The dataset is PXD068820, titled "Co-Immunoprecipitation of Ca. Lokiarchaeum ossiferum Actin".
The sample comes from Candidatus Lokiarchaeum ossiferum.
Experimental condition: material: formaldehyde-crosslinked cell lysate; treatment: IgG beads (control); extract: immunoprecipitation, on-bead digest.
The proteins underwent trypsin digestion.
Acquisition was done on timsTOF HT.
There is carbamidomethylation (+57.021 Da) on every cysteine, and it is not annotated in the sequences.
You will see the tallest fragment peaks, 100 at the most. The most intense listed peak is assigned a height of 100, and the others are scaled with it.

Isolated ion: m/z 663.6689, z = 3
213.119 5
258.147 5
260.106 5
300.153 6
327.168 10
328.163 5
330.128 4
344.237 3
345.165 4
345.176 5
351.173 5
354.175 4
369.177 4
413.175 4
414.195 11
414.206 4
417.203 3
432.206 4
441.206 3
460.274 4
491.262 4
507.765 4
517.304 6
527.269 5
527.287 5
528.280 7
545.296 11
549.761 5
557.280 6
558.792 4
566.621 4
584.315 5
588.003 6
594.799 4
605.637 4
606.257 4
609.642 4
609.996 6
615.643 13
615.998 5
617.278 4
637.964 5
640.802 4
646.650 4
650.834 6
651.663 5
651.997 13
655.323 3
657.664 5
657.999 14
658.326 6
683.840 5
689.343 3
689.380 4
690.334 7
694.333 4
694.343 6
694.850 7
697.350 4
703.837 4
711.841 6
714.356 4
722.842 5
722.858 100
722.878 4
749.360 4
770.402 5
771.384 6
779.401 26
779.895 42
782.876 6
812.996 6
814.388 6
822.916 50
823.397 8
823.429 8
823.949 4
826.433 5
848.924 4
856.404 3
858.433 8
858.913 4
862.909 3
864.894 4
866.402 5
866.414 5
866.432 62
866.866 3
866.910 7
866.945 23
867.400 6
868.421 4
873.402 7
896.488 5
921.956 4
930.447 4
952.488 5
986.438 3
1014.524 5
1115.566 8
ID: SGLSSIGSNATTSHTGALAEK
Posterior probability: 0.99
Alternative assignments: none
Molecular formula: C81H137N25O33
Error: +1.9 ppm
Bonds covered: 12 of 20
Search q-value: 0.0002
Protein: Acetate--CoA ligase [ADP-forming] I subunit alpha (NEF87_000598, A0ABY6HLY8)
Neutral mass: 1987.985 Da
Residues the ladder does not order: S1-L3, N9-A10, T12-S13, T15-A17, L18-E20
Peak labels: b3+ = 258.147, b4-H2O+ = 327.168, b4+ = 345.176, b5-H2O+ = 414.195, b5+ = 432.206, y4+ = 460.274, y10++ = 507.765, b6-H2O+ = 527.287, b6+ = 545.296, b7-H2O+ = 584.315, y13++ = 650.834, precursor-H2O+++ = 657.664, precursor-NH3+++ = 657.999, b8+ = 689.343, y7+ = 689.380, y14++ = 694.343, y14++ 13C = 694.850, y15++ = 722.858, y16-H2O++ = 770.402, y16++ = 779.401, y17-NH3++ = 814.388, y17++ = 822.916, y8+ = 826.433, b19-NH3++ = 848.924, b10-H2O+ = 856.404, y18++ = 866.432, b20++ = 921.956, y10+ = 1014.524, y11+ = 1115.566